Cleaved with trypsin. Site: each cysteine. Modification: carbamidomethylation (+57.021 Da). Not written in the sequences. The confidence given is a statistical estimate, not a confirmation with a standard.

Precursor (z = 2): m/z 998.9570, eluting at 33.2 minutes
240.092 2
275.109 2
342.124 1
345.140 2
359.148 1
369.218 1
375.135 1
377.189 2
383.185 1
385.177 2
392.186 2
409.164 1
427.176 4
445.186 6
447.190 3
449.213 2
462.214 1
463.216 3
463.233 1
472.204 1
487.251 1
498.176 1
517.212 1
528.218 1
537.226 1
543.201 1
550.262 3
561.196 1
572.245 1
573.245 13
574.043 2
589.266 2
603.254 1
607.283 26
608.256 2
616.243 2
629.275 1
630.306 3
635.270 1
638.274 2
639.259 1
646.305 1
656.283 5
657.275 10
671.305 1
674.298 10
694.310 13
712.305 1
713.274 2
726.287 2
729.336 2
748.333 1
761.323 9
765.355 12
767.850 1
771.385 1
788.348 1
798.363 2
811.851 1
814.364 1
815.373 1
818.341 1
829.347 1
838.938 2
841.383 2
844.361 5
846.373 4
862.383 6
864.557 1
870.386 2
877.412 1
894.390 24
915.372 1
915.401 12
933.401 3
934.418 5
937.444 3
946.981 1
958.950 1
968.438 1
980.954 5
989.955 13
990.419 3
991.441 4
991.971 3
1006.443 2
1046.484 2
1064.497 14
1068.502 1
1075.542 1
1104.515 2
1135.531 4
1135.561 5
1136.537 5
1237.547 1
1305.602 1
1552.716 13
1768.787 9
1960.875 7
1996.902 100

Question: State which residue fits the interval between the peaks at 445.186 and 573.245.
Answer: Difference 128.059, in line with glutamine (Q) (residue mass 128.059).

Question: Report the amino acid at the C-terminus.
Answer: Lysine [K].

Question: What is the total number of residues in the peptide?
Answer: A total of 20 residues.

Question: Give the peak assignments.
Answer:
m/z 392.19: y3
m/z 449.21: y4
m/z 550.26: y5
m/z 607.28: y6
m/z 694.31: y7
m/z 765.36: y8
m/z 894.39: y9
m/z 656.28: y14^2
m/z 1552.72: y16
m/z 841.38: y17^2
m/z 1768.79: y18
m/z 445.19: b4
m/z 573.25: b5
m/z 589.27: y6-H2O
m/z 748.33: y8-NH3
m/z 767.85: y16-H2O^2
m/z 427.18: b4-H2O
m/z 989.96: precursor-H2O^2
m/z 990.42: precursor-NH3^2
m/z 1996.90: precursor
m/z 345.14: SEQ internal

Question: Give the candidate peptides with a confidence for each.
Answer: DLSEQISTAGTEASGTGNMK - confident, 99%

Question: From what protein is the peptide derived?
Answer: Glycogen phosphorylase, liver form (PYGL, P06737, Homo sapiens), residues 662 to 681 (shared; other genes: 2).

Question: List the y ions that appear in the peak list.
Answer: y3, y4, y5, y6, y7, y8, y9, y14, y16, y17 and y18.

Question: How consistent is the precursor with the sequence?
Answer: The calculated value is m/z 998.9600, and the resulting error is -3.0 ppm.